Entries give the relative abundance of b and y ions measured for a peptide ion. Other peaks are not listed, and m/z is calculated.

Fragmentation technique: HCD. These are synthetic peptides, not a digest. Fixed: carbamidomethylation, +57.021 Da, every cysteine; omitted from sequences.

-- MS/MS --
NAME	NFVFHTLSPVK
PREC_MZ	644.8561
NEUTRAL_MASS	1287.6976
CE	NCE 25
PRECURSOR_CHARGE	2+
| Ion m/z | Abund | assignment |
| --- | --- | --- |
| 147.113 | 237 | y1+ |
| 246.181 | 25 | y2+ |
| 262.119 | 691 | b2+ |
| 343.234 | 215 | y3+ |
| 361.187 | 647 | b3+ |
| 391.232 | 63 | y7++ |
| 430.266 | 213 | y4+ |
| 464.766 | 142 | y8++ |
| 508.255 | 55 | b4+ |
| 514.300 | 471 | y9++ |
| 522.269 | 32 | b9++ |
| 543.350 | 73 | y5+ |
| 587.835 | 222 | y10++ |
| 644.398 | 973 | y6+ |
| 746.362 | 65 | b6+ |
| 781.457 | 435 | y7+ |
| 859.446 | 78 | b7+ |
| 928.525 | 1000 | y8+ |
| 946.478 | 157 | b8+ |
| 1027.594 | 532 | y9+ |
| 1142.599 | 165 | b10+ |

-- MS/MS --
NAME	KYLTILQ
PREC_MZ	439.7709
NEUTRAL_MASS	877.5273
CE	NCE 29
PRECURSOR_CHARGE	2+
| Ion m/z | Abund | assignment |
| --- | --- | --- |
| 147.076 | 1000 | y1+ |
| 260.160 | 346 | y2+ |
| 292.166 | 24 | b2+ |
| 366.736 | 2 | b6++ |
| 373.245 | 11 | y3+ |
| 405.250 | 112 | b3+ |
| 474.292 | 20 | y4+ |
| 506.297 | 73 | b4+ |
| 587.376 | 5 | y5+ |
| 619.381 | 359 | b5+ |
| 732.465 | 193 | b6+ |

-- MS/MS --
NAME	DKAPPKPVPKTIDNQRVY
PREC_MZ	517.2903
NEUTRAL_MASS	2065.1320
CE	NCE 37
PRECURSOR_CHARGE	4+
| Ion m/z | Abund | assignment |
| --- | --- | --- |
| 182.081 | 768 | y1+ |
| 213.127 | 23 | b6+++ |
| 244.129 | 184 | b2+ |
| 315.166 | 254 | b3+ |
| 367.713 | 45 | b7++ |
| 412.219 | 276 | b4+ |
| 437.251 | 99 | y3+ |
| 477.265 | 83 | y12+++ |
| 509.272 | 125 | b5+ |
| 565.309 | 168 | y4+ |
| 568.807 | 163 | y9++ |
| 584.665 | 115 | y15+++ |
| 617.333 | 1000 | y10++ |
| 637.367 | 44 | b6+ |
| 666.867 | 46 | y11++ |
| 679.352 | 367 | y5+ |
| 715.394 | 266 | y12++ |
| 779.441 | 50 | y13++ |
| 794.379 | 351 | y6+ |
| 827.967 | 69 | y14++ |
| 907.463 | 222 | y7+ |
| 1008.511 | 435 | y8+ |
| 1136.606 | 65 | y9+ |
| 1233.659 | 192 | y10+ |

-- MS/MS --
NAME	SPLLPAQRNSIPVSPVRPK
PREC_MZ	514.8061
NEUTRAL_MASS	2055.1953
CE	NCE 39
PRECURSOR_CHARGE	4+
| Ion m/z | Abund | assignment |
| --- | --- | --- |
| 147.113 | 45 | y1+ |
| 185.092 | 369 | b2+ |
| 244.166 | 72 | y2+ |
| 298.176 | 840 | b3+ |
| 298.698 | 423 | y5++ |
| 342.214 | 144 | y6++ |
| 400.267 | 103 | y3+ |
| 411.260 | 372 | b4+ |
| 432.259 | 19 | b8++ |
| 440.274 | 167 | y8++ |
| 489.280 | 178 | b9++ |
| 499.335 | 246 | y4+ |
| 508.313 | 29 | b5+ |
| 532.796 | 366 | b10++ |
| 549.321 | 6 | y15+++ |
| 579.350 | 84 | b6+ |
| 589.338 | 62 | b11++ |
| 596.388 | 1000 | y5+ |
| 683.420 | 1000 | y6+ |
| 739.434 | 324 | y13++ |
| 774.952 | 29 | y14++ |
| 782.488 | 187 | y7+ |
| 823.478 | 145 | y15++ |
| 863.510 | 24 | b8+ |
| 879.541 | 362 | y8+ |
| 936.562 | 39 | y17++ |
| 977.553 | 23 | b9+ |
| 1064.585 | 84 | b10+ |
| 1177.669 | 38 | b11+ |

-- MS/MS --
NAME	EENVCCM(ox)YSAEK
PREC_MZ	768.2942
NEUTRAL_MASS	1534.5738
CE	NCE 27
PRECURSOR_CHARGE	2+
| Ion m/z | Abund | assignment |
| --- | --- | --- |
| 147.113 | 94 | y1+ |
| 259.092 | 134 | b2+ |
| 276.155 | 80 | y2+ |
| 347.193 | 124 | y3+ |
| 373.135 | 244 | b3+ |
| 434.225 | 211 | y4+ |
| 452.681 | 16 | y7++ |
| 472.204 | 88 | b4+ |
| 532.696 | 209 | y8++ |
| 582.230 | 80 | y9++ |
| 597.288 | 126 | y5+ |
| 632.234 | 13 | b5+ |
| 639.252 | 85 | y10++ |
| 744.323 | 129 | y6+ |
| 904.354 | 391 | y7+ |
| 1064.385 | 1000 | y8+ |
| 1102.364 | 13 | b8+ |
| 1163.453 | 173 | y9+ |
| 1277.496 | 140 | y10+ |

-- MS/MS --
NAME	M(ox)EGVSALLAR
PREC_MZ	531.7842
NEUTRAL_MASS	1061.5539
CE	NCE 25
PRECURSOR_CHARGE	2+
| Ion m/z | Abund | assignment |
| --- | --- | --- |
| 175.119 | 48 | y1+ |
| 246.156 | 101 | y2+ |
| 277.085 | 456 | b2+ |
| 315.700 | 5 | y6++ |
| 334.107 | 211 | b3+ |
| 359.240 | 130 | y3+ |
| 365.235 | 5 | y7++ |
| 433.175 | 273 | b4+ |
| 458.267 | 2 | y9++ |
| 472.324 | 136 | y4+ |
| 520.207 | 45 | b5+ |
| 543.361 | 220 | y5+ |
| 591.244 | 22 | b6+ |
| 630.393 | 1000 | y6+ |
| 704.328 | 25 | b7+ |
| 729.462 | 198 | y7+ |
| 786.483 | 771 | y8+ |
| 817.412 | 16 | b8+ |
| 888.450 | 6 | b9+ |
| 915.526 | 102 | y9+ |

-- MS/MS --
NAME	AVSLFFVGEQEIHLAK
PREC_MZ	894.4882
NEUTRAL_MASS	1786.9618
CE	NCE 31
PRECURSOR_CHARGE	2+
| Ion m/z | Abund | assignment |
| --- | --- | --- |
| 147.113 | 109 | y1+ |
| 171.113 | 209 | b2+ |
| 218.150 | 124 | y2+ |
| 258.145 | 424 | b3+ |
| 331.234 | 96 | y3+ |
| 371.229 | 101 | b4+ |
| 468.293 | 410 | y4+ |
| 512.775 | 23 | y9++ |
| 518.297 | 100 | b5+ |
| 562.309 | 64 | y10++ |
| 581.377 | 80 | y5+ |
| 635.843 | 60 | y11++ |
| 665.366 | 135 | b6+ |
| 709.377 | 83 | y12++ |
| 710.420 | 62 | y6+ |
| 809.435 | 67 | y14++ |
| 821.435 | 71 | b15++ |
| 838.478 | 97 | y7+ |
| 967.521 | 94 | y8+ |
| 1024.542 | 1000 | y9+ |
| 1123.611 | 481 | y10+ |
| 1270.679 | 449 | y11+ |
| 1417.747 | 241 | y12+ |
| 1617.864 | 29 | y14+ |

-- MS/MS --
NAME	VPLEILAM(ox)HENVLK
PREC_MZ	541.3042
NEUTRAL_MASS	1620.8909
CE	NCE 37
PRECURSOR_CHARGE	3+
| Ion m/z | Abund | assignment |
| --- | --- | --- |
| 147.113 | 1000 | y1+ |
| 197.128 | 553 | b2+ |
| 260.197 | 547 | y2+ |
| 310.213 | 134 | b3+ |
| 359.265 | 114 | y3+ |
| 370.208 | 207 | y6++ |
| 439.255 | 118 | b4+ |
| 443.726 | 131 | y7++ |
| 473.308 | 335 | y4+ |
| 479.245 | 260 | y8++ |
| 535.787 | 486 | y9++ |
| 592.329 | 316 | y10++ |
| 602.351 | 422 | y5+ |
| 632.324 | 245 | b11++ |
| 656.850 | 276 | y11++ |
| 713.392 | 281 | y12++ |
| 739.410 | 650 | y6+ |
| 761.919 | 50 | y13++ |
| 886.445 | 350 | y7+ |
| 957.482 | 445 | y8+ |
| 1070.566 | 349 | y9+ |
| 1183.650 | 93 | y10+ |
| 1263.640 | 56 | b11+ |
| 1312.693 | 82 | y11+ |

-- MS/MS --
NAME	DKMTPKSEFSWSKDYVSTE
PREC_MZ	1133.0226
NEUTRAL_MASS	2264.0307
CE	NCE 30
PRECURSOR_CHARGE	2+
| Ion m/z | Abund | assignment |
| --- | --- | --- |
| 148.060 | 108 | y1+ |
| 244.129 | 146 | b2+ |
| 336.140 | 107 | y3+ |
| 375.170 | 171 | b3+ |
| 476.217 | 387 | b4+ |
| 701.365 | 143 | b6+ |
| 834.390 | 483 | b14++ |
| 841.394 | 112 | y7+ |
| 895.418 | 126 | y15++ |
| 915.922 | 572 | b15++ |
| 928.426 | 206 | y8+ |
| 965.456 | 1000 | b16++ |
| 1008.972 | 333 | b17++ |
| 1059.496 | 245 | b18++ |
| 1064.508 | 125 | b9+ |
| 1075.509 | 390 | y18++ |
| 1337.620 | 148 | b11+ |

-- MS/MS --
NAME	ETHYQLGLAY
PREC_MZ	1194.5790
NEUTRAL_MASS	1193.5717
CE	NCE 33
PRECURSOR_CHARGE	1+
| Ion m/z | Abund | assignment |
| --- | --- | --- |
| 368.156 | 1000 | b3+ |
| 531.220 | 563 | b4+ |
| 659.278 | 869 | b5+ |
| 772.362 | 415 | b6+ |
| 829.384 | 622 | b7+ |
| 942.468 | 311 | b8+ |
| 964.489 | 94 | y8+ |
| 1013.505 | 217 | b9+ |

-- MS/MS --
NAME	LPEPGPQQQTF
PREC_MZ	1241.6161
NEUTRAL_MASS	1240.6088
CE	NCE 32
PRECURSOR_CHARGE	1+
| Ion m/z | Abund | assignment |
| --- | --- | --- |
| 166.086 | 8 | y1+ |
| 211.144 | 22 | b2+ |
| 267.134 | 20 | y2+ |
| 340.187 | 27 | b3+ |
| 395.193 | 6 | y3+ |
| 437.239 | 12 | b4+ |
| 494.261 | 38 | b5+ |
| 523.251 | 31 | y4+ |
| 651.310 | 7 | y5+ |
| 719.372 | 123 | b7+ |
| 748.362 | 202 | y6+ |
| 805.384 | 47 | y7+ |
| 847.431 | 72 | b8+ |
| 902.437 | 1000 | y8+ |
| 975.489 | 56 | b9+ |
| 1031.479 | 30 | y9+ |
| 1076.537 | 26 | b10+ |
| 1128.532 | 74 | y10+ |

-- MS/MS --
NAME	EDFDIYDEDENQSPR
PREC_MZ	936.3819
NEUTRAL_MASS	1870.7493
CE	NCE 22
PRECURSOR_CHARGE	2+
| Ion m/z | Abund | assignment |
| --- | --- | --- |
| 175.119 | 18 | y1+ |
| 245.077 | 63 | b2+ |
| 272.172 | 277 | y2+ |
| 359.204 | 336 | y3+ |
| 392.145 | 50 | b3+ |
| 487.262 | 77 | y4+ |
| 507.172 | 319 | b4+ |
| 601.305 | 147 | y5+ |
| 620.256 | 501 | b5+ |
| 626.757 | 24 | y10++ |
| 683.299 | 25 | y11++ |
| 730.348 | 91 | y6+ |
| 740.813 | 24 | y12++ |
| 783.320 | 222 | b6+ |
| 814.347 | 118 | y13++ |
| 845.375 | 246 | y7+ |
| 898.346 | 101 | b7+ |
| 974.417 | 228 | y8+ |
| 1027.389 | 74 | b8+ |
| 1089.444 | 586 | y9+ |
| 1142.416 | 32 | b9+ |
| 1252.508 | 1000 | y10+ |
| 1271.459 | 36 | b10+ |
| 1365.592 | 99 | y11+ |
| 1385.502 | 26 | b11+ |
| 1480.619 | 51 | y12+ |
| 1513.560 | 63 | b12+ |
| 1600.592 | 39 | b13+ |

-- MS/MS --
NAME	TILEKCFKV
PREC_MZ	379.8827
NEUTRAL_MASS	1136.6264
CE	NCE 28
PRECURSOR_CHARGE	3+
| Ion m/z | Abund | assignment |
| --- | --- | --- |
| 118.086 | 263 | y1+ |
| 197.128 | 103 | y3++ |
| 215.139 | 879 | b2+ |
| 246.181 | 219 | y2+ |
| 277.144 | 22 | y4++ |
| 341.191 | 144 | y5++ |
| 393.250 | 102 | y3+ |
| 405.713 | 124 | y6++ |
| 462.255 | 1000 | y7++ |
| 518.797 | 139 | y8++ |
| 553.280 | 330 | y4+ |
| 681.375 | 688 | y5+ |
| 810.418 | 600 | y6+ |
| 923.502 | 85 | y7+ |

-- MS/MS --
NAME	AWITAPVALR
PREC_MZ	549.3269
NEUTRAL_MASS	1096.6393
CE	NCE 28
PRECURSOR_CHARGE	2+
| Ion m/z | Abund | assignment |
| --- | --- | --- |
| 175.119 | 21 | y1+ |
| 258.124 | 1000 | b2+ |
| 278.184 | 20 | y5++ |
| 288.203 | 7 | y2+ |
| 313.703 | 16 | y6++ |
| 359.240 | 9 | y3+ |
| 371.208 | 93 | b3+ |
| 420.769 | 27 | y8++ |
| 458.309 | 8 | y4+ |
| 472.255 | 55 | b4+ |
| 513.808 | 9 | y9++ |
| 543.293 | 32 | b5+ |
| 555.361 | 550 | y5+ |
| 626.398 | 262 | y6+ |
| 727.446 | 936 | y7+ |
| 840.530 | 688 | y8+ |